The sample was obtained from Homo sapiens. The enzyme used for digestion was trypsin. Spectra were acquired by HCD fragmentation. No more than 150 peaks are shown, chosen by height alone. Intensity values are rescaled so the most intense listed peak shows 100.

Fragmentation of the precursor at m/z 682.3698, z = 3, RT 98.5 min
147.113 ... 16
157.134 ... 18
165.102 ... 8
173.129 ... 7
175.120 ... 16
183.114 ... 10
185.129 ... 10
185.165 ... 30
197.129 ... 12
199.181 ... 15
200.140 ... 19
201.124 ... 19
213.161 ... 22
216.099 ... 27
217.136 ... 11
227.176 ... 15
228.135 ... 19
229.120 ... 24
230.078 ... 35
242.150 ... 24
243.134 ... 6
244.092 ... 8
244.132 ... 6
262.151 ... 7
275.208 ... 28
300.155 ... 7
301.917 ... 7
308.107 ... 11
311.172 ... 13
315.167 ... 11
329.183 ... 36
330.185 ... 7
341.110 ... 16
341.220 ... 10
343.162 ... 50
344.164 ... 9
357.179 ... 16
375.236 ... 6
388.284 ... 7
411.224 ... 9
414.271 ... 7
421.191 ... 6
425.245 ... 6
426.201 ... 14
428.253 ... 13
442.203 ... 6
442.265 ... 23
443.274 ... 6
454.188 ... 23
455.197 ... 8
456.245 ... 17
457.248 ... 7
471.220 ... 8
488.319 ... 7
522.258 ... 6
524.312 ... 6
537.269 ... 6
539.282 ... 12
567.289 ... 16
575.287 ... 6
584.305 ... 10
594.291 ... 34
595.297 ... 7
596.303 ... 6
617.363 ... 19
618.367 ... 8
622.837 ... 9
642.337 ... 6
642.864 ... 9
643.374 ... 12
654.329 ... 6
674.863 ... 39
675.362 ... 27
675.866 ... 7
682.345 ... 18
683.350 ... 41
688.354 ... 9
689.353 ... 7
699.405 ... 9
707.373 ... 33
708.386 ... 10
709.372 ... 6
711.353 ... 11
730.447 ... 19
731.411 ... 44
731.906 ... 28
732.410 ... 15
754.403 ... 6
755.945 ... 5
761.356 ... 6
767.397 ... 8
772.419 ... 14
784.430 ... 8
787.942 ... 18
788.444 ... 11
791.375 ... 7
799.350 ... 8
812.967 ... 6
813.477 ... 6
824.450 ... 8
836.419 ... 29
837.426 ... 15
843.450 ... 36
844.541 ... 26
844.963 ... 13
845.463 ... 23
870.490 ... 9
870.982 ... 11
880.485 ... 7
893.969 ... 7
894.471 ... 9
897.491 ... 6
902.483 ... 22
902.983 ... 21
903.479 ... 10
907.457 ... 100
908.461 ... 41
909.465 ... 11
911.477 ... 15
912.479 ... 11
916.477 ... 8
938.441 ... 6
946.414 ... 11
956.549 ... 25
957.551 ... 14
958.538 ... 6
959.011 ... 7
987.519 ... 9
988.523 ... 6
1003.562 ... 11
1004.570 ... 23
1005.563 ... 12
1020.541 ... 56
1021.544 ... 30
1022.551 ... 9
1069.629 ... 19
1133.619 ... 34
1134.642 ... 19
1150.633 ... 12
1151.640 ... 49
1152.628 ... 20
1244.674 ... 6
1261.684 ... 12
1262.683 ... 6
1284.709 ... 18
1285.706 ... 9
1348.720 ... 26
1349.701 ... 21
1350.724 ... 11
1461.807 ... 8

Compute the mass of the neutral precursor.
Take the m/z, subtract 1.00728, multiply what remains by 3, and you get 2044.088 Da.

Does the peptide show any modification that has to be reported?
Yes. On the peptide: oxidation on M16.

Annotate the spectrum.
147.11 = y1 | 275.21 = y2 | 537.27 = y4 | 594.29 = y5 | 707.37 = y6 | 836.42 = y7 | 907.46 = y8 | 1020.54 = y9 | 1133.62 = y10 | 1261.68 = y11 | 1348.72 = y12 | 674.86 = y12^2 | 1461.81 = y13 | 731.41 = y13^2 | 787.94 = y14^2 | 844.96 = y15^2 | 902.48 = y16^2 | 959.01 = y17^2 | 242.15 = b3 | 357.18 = b4 | 471.22 = b5 | 584.31 = b6 | 784.43 = b8 | 772.42 = y7-CH4SO | 956.55 = y9-CH4SO | 1069.63 = y10-CH4SO | 1244.67 = y11-NH3 | 622.84 = y11-NH3^2 | 642.86 = y12-CH4SO^2 | 699.41 = y13-CH4SO^2 | 755.95 = y14-CH4SO^2 | 812.97 = y15-CH4SO^2 | 893.97 = y16-NH3^2 | 454.19 = b5-NH3 | 767.40 = b8-NH3 | 894.47 = b9-H2O | 329.18 = a4 | 300.16 = int. ALD | 341.22 = int. NLL | 343.16 = int. LDN | 428.25 = int. NLLS | 442.27 = int. LLSQ | 456.25 = int. LDNL | 330.19 = a4 isotope | 344.16 = int. LDN isotope | 457.25 = int. LDNL isotope | 595.30 = y5 isotope | 675.36 = y12^2 isotope | 675.87 = y12^2 2nd isotope | 731.91 = y13^2 isotope | 732.41 = y13^2 2nd isotope | 788.44 = y14^2 isotope | 837.43 = y7 isotope | 845.46 = y15^2 isotope | 902.98 = y16^2 isotope | 903.48 = y16^2 2nd isotope | 908.46 = y8 isotope | 909.47 = y8 2nd isotope | 957.55 = y9-CH4SO isotope | 1021.54 = y9 isotope | 1022.55 = y9 2nd isotope | 1262.68 = y11 isotope

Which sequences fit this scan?
GALDNLLSQLIAELGM[Oxidation]DKK
P(correct): 99%
Close rivals: n/a

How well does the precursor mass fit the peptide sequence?
Since the calculated m/z is 682.3698, the error works out to +0.1 ppm.